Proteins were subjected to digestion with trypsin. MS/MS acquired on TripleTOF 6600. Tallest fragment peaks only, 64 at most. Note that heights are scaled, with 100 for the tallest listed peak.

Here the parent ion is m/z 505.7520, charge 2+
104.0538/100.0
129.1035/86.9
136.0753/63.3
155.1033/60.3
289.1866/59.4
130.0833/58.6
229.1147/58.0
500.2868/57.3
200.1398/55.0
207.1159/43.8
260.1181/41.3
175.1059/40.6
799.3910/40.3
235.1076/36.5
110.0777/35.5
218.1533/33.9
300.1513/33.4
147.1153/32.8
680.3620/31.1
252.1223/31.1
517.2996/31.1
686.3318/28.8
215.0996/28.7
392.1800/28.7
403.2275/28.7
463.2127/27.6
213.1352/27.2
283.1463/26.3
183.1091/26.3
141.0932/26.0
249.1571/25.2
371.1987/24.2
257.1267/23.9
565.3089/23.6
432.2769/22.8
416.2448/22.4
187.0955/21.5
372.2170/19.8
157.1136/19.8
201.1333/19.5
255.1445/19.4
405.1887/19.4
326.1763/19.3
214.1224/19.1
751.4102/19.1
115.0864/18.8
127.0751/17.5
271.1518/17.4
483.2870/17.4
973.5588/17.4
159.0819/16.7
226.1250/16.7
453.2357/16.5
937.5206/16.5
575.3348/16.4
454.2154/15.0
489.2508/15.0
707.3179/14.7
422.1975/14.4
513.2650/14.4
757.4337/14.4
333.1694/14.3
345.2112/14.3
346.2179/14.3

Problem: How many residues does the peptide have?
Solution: The peptide is 10 residues long.

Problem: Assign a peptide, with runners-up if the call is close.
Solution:
* GAMAYLDAAK (99%)

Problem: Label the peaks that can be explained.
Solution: 104.05 imm M | 129.10 y1-H2O | 136.08 imm Y | 289.19 y3 | 200.14 y2-H2O | 218.15 y2 | 147.12 y1 | 680.36 y6 | 517.30 y5 | 751.41 y7

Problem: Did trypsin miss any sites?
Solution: Zero missed sites.

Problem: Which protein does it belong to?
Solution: ATPases involved in chromosome partitioning (Cgl3095, Q8NL54), residues 247 to 256.

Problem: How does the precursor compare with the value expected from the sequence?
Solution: Referenced to the computed m/z of 505.7524, the error is -0.8 ppm.

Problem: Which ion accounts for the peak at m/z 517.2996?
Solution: The signal at m/z 517.2996 is annotated y5: the last 5 residues (LDAAK), charge 1+.